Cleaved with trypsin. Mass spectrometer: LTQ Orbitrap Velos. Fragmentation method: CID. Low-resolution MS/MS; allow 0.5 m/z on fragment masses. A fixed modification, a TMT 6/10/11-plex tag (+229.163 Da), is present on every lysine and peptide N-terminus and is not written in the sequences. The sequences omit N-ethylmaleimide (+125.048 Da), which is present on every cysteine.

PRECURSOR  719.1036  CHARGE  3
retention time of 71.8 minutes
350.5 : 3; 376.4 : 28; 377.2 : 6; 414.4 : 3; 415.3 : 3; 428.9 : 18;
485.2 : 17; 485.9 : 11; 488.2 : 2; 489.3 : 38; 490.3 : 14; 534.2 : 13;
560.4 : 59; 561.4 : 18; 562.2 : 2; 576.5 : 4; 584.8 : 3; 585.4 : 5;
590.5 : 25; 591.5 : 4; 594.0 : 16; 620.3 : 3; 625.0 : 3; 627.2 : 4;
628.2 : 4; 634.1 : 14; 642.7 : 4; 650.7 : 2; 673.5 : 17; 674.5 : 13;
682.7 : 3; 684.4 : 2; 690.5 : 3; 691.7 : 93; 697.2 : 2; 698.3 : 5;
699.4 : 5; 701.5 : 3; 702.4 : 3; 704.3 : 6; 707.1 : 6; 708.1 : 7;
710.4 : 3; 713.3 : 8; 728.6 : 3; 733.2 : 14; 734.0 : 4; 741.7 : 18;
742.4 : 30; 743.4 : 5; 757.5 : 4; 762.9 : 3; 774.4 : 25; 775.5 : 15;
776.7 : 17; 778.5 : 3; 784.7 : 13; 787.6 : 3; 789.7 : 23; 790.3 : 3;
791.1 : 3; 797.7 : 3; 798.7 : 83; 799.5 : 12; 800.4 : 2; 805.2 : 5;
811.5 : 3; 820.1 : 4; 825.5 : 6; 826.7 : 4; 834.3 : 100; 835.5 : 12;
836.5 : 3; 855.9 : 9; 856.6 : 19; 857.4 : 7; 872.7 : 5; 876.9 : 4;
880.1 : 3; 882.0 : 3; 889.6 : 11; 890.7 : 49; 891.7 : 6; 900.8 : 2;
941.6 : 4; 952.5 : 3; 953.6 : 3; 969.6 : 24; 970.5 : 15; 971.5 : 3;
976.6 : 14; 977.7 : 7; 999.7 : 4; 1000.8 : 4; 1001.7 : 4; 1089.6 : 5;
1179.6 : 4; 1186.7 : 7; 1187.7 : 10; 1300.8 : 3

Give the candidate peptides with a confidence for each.
1. RGGNLELPLSDTLAIK (99%)

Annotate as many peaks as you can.
ion	m/z
y1	376.4
y1 isotope	377.2
b6^2	428.9
b7^2	485.2
y2	489.3
y2 isotope	490.3
b8^2	534.2
y3	560.4
y3 isotope	561.4
b9^2	590.5
y9^2	594.0
b10^2	634.1
y4	673.5
b11^2	691.7
b5-NH3	710.4
parent-H2O^3	713.3
b12^2	742.4
y5	774.4
y5 isotope	775.5
b13-H2O^2	789.7
b13^2	798.7
b14^2	834.3
b6	856.6
b6 isotope	857.4
y6	889.6
b15^2	890.7
b7	969.6
b7 isotope	970.5
y7	976.6
y7 isotope	977.7
y8	1089.6
y9	1186.7

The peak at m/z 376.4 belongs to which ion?
The annotation at m/z 376.4 is y1, which stands for the last residue (K), charge 1+.